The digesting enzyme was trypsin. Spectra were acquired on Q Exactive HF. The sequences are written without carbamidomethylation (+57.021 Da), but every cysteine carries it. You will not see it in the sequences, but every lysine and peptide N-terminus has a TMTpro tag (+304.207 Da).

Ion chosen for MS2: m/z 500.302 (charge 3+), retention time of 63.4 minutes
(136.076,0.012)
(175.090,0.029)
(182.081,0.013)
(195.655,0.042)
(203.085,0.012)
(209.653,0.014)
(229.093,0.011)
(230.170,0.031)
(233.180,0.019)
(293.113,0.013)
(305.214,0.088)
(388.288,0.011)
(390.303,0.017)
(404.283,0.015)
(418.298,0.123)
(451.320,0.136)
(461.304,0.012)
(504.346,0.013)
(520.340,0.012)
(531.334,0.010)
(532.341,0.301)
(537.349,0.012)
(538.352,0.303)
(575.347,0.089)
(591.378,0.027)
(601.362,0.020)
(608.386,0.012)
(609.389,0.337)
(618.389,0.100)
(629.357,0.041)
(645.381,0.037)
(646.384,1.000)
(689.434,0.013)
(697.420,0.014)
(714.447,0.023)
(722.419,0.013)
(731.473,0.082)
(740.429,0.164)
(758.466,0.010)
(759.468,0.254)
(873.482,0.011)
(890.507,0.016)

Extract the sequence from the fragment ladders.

The precursor ion at m/z 500.302 carries charge 3+, so its neutral mass is 1497.884 Da.

y ions in order from the C-terminus, measured from water plus a proton (19.018):
y1 451.320: +432.302 = K(+304.21)
y2 538.352: +87.032 = S
y3 609.389: +71.037 = A
y4 740.429: +131.040 = M
End of the y ladder to MH+: 758.46 = a gap that this step does not resolve

b series (read from the N-terminus; start 1.007, a proton):
b1 418.298: +417.291 = L/I with the terminal +304.21
b2 532.341: +114.043 = N
b3 646.384: +114.043 = N
b4 759.468: +113.084 = L/I
b5 890.507: +131.039 = M
Step from the final b ion to the whole peptide (MH+ - H2O): 590.37 = a gap that this step does not resolve

Sequence matched: LNNLMASK (theoretical mass 1497.883 Da). These steps cannot tell L from I.

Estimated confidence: 99%
Assigned peaks: internal-MA-CO = 175.090 | internal-MA = 203.085 | internal-NN = 229.093 | tag ion = 305.214 | a1 = 390.303 | b1 = 418.298 | y1 = 451.320 | a2 = 504.346 | y2-H2O = 520.340 | b2 = 532.341 | y2 = 538.352 | y3-H2O = 591.378 | y3 = 609.389 | a3 = 618.389 | b3-NH3 = 629.357 | b3 = 646.384 | y4-H2O = 722.419 | a4 = 731.473 | y4 = 740.429 | b4 = 759.468 | b5-NH3 = 873.482 | b5 = 890.507